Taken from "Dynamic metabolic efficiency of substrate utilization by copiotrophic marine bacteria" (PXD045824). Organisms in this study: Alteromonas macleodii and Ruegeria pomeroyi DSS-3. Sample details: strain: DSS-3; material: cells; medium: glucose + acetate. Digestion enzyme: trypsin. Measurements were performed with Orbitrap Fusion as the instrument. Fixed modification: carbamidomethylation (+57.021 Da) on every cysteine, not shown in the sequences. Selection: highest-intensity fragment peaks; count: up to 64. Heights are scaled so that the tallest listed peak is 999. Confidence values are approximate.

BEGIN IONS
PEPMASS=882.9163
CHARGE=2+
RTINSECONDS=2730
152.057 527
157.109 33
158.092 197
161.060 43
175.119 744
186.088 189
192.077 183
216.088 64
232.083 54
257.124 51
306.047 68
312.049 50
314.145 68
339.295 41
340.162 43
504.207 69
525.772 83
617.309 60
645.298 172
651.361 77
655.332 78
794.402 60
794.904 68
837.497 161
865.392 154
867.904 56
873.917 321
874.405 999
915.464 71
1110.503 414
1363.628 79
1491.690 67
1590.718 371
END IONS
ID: NAAGAGGRPESLYSGSDR [0.90]
PTMs: none | Chemical formula: C71H113N25O28 | Monoisotopic mass: 1763.8187 Da | Error: -0.4 ppm | Matched intensity: 64% | Bonds covered: 5 of 17 | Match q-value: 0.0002 | Neutral mass: 1763.818 Da
Identified fragments: 175.119 is y1, 1110.503 is y10, 186.088 is b2, 257.124 is b3, 314.145 is b4, 655.332 is b8, 1590.718 is b17, 157.109 is y1-H2O, 504.207 is y5-NH3, 1363.628 is y13-NH3, 1491.690 is y15-NH3, 158.092 is a2, 873.917 is precursor-H2O^2, 874.405 is precursor-NH3^2